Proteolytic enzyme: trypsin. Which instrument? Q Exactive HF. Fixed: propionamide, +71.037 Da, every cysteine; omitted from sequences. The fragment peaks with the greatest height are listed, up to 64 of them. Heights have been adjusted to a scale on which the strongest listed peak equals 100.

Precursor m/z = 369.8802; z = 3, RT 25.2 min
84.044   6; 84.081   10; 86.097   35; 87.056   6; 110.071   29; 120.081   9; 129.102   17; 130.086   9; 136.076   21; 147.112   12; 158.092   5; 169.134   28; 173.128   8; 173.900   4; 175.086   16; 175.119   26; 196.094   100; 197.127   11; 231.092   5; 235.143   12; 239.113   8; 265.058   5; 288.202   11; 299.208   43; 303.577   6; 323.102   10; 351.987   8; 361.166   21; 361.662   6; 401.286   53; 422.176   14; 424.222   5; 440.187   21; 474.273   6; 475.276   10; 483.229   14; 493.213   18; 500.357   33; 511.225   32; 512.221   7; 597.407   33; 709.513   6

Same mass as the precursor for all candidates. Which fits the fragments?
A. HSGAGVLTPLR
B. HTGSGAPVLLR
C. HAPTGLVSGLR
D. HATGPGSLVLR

(B)
Tally of matched b and y ions: 2 for A, 9 for B, 2 for C and 3 for D.

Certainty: high
What each peak is: 401.286 [y3] | 299.208 [y5++] | 86.097 [immonium L/I] | 500.357 [y4] | 597.407 [y5] | 511.225 [b6] | 110.071 [immonium H] | 169.134 [internal PV-CO] | 175.119 [y1] | 440.187 [b5] | 493.213 [b6-H2O] | 483.229 [a6] | 422.176 [b5-H2O] | 288.202 [y2] | 197.127 [internal PV] | 239.113 [b2] | 158.092 [y1-NH3]